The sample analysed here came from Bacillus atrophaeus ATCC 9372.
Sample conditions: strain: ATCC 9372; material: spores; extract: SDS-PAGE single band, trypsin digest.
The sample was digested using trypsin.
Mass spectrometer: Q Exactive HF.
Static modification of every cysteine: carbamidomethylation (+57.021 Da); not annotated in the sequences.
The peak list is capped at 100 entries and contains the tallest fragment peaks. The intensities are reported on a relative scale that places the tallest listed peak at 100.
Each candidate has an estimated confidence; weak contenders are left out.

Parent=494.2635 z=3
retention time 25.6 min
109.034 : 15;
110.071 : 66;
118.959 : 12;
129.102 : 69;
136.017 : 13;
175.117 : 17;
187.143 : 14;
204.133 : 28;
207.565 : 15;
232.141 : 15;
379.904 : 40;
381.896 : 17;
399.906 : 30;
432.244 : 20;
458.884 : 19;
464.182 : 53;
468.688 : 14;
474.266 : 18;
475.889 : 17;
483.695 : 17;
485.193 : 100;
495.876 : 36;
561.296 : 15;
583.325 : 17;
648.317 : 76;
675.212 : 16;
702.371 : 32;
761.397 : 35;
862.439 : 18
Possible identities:
1. HPKGQATISEIDGK (90%)
Formula: C63H105N19O22
Theoretical neutral mass: 1479.7682 Da
Error: +0.3 ppm
Explained intensity: 42%
Backbone bonds with an ion: 6 of 13
From protein: DNA-directed RNA polymerase subunit beta' (rpoC, A0ABM5M3F4)
Position in protein: 964-977
Organism: Bacillus atrophaeus
Ions assigned:
* 110.071 = immonium H
* 129.102 = y1-H2O
* 204.133 = y2
* 432.244 = y4
* 561.296 = y5
* 648.317 = y6
* 702.371 = b7-H2O
* 761.397 = y7
* 862.439 = y8